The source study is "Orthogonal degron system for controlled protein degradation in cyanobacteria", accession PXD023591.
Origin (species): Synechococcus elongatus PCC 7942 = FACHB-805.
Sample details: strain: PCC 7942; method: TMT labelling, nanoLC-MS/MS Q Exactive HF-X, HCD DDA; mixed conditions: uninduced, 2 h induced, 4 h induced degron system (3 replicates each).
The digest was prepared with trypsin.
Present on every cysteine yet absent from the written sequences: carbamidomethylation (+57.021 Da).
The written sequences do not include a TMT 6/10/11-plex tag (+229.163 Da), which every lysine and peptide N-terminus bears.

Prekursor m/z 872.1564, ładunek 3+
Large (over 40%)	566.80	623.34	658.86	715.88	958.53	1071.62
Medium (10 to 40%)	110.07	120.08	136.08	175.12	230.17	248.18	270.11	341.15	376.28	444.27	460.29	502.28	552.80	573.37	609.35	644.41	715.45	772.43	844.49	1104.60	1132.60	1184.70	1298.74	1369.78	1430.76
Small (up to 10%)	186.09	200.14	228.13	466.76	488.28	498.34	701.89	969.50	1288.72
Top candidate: RTPGFSGAELANLLNEAAILTAR
Assignment confidence: 99%
Precursor mass error: +1.2 ppm | Intensity explained: 80% | Backbone bonds with an ion: 14 of 22 | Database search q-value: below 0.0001 | Observed mass: 2613.447 Da | Residues the ladder does not order: R1-G7, L20-A22
Fragment annotation:
120.08,immonium F
175.12,y1
186.09,AN internal
200.14,NL-CO internal
228.13,NL internal
230.17,cleaved tag
460.29,y4
466.76,b7^2+
502.28,b8^2+
566.80,b9^2+
573.37,y5
623.34,b10^2+
644.41,y6
658.86,b11^2+
715.45,y7
715.88,b12^2+
772.43,b13^2+
844.49,y8
958.53,y9
1071.62,y10
1104.60,a9
1132.60,b9
1184.70,y11
1298.74,y12
1369.78,y13
1430.76,b12